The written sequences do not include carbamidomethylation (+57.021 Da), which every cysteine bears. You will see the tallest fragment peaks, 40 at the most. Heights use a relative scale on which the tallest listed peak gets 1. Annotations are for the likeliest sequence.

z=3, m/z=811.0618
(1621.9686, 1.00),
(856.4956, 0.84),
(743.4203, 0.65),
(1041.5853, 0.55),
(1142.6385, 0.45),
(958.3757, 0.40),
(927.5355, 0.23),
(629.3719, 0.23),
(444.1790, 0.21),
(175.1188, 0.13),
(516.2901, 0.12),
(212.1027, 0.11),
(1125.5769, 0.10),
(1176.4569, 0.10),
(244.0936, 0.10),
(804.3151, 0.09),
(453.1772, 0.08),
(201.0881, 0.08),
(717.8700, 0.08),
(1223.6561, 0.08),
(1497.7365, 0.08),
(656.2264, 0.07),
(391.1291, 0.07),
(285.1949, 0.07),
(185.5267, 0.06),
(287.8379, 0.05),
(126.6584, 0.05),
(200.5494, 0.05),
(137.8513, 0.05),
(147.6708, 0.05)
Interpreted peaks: {"y1": 175.1188, "y4": 516.2901, "y5": 629.3719, "y6": 743.4203, "y7": 856.4956, "y8": 927.5355, "y9": 1041.5853, "y10": 1142.6385, "b2": 244.0936, "b3": 391.1291, "b7": 804.3151, "b11": 1176.4569, "b6-NH3": 656.2264, "b9-H2O": 958.3757, "internal-AE": 201.0881, "internal-PN": 212.1027}
Peptide: QDM(ox)PNAMTAAELTNALNLNNLR
Reliability: 0.90
Runners-up: QDMPNAM(ox)TAAELTNALNLNNLR - 0.10
Localization is not certain.
Calculated mass: 2430.1631 Da
Cleavages seen: 12 of 21
From protein: ADP-ribosylation factor (LOC118271968, A0A2H1VE15)
Position in protein: 128-149
Organism: Spodoptera frugiperda
Precursor neutral mass: 2430.164 Da

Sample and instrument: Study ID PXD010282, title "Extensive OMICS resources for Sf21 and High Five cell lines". The study covers Spodoptera frugiperda and Trichoplusia ni. The protease here was trypsin. Fragment peaks have been charge-reduced to 1+ wherever their charge could be determined.